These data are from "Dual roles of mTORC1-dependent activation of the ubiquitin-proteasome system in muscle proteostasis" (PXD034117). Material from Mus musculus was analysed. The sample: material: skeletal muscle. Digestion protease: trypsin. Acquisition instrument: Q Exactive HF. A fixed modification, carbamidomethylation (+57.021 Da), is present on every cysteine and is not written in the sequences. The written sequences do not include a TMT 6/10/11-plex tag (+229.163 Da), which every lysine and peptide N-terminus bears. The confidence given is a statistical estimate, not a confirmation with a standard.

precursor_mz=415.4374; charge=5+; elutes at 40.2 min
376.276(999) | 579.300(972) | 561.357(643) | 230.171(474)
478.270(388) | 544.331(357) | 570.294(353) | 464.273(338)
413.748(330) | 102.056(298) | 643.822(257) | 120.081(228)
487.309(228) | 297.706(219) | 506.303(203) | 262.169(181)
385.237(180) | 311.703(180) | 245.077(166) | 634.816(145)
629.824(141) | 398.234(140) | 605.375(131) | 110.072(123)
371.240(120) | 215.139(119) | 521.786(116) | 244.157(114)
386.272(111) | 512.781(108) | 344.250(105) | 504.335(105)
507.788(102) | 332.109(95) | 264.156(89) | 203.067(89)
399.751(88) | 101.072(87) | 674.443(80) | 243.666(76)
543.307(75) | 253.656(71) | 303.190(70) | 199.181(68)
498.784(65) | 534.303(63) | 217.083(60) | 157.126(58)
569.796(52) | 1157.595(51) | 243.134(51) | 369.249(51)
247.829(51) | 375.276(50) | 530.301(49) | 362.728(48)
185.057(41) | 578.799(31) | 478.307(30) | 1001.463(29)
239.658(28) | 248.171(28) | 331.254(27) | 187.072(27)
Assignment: RHVFGESDELIGQK, high
Modifications: only the fixed ones; Monoisotopic mass: 2072.1420 Da; Explained intensity: 80%; Cleavages seen: 13 of 13; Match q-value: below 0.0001; Protein match: Triosephosphate isomerase (Tpi1, P17751); Species: Mus musculus; Measured neutral mass: 2072.151 Da; Order not shown by the fragments: none
Identified fragments:
immonium Q 101.07
immonium E 102.06
immonium H 110.07
immonium F 120.08
internal-SD-H2O 185.06
internal-GE 187.07
internal-SD 203.07
internal-EL-CO 215.14
internal-ES 217.08
tag ion 230.17
internal-EL 243.13
y2-NH3++ 244.16
internal-DE 245.08
b2-NH3++ 253.66
b2++ 262.17
b3-NH3++ 303.19
b3++ 311.70
internal-ESD 332.11
y1 376.28
b4++ 385.24
b1 386.27
b5++ 413.75
b6++ 478.27
y2-NH3 487.31
y2 504.34
b2-NH3 506.30
y7-NH3++ 507.79
b7-H2O++ 512.78
b7++ 521.79
y3-NH3 544.33
y3 561.36
b8-H2O++ 570.29
b8++ 579.30
b3-NH3 605.38
b9-H2O++ 634.82
b9++ 643.82
y4 674.44
b8 1157.60